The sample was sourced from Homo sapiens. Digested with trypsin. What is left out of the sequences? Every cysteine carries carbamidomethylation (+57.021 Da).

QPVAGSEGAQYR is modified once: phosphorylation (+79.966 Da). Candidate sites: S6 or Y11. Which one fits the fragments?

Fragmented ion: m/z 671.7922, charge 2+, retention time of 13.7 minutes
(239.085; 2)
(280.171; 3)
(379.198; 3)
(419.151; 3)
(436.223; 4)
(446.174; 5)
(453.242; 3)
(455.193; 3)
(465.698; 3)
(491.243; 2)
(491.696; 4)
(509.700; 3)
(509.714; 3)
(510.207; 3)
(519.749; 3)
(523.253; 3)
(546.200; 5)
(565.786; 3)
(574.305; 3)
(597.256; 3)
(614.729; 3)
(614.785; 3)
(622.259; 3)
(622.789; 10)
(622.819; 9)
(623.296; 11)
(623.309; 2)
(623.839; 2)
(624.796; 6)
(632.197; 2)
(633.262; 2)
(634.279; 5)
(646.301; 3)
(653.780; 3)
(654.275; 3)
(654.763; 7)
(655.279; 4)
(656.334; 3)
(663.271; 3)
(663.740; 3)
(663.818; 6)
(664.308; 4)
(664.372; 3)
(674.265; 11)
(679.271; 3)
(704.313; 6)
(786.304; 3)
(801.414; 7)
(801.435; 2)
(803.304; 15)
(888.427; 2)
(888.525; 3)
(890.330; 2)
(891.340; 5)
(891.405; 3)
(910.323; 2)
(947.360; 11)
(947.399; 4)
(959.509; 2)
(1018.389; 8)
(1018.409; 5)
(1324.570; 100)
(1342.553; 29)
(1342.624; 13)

The modification is assigned to Y11: QPVAGSEGAQY[Phospho]R. Ion(s) y3 at 546.200, y5 at 674.265 and y6 at 803.304: match for Y11, no match for S6.

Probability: 99%
Peak assignments: 803.304 y6 | 947.360 y8 | 623.296 parent-98^2 iso1 | 674.265 y5 | 622.789 parent-98^2 | 1018.389 y9 | 546.200 y3 | 436.223 b5-17 | 510.207 y9^2 iso1 | 663.271 parent-17^2 | 509.700 y9^2 | 523.253 b6-17 | 453.242 b5 | 379.198 b4-17 | 890.330 y7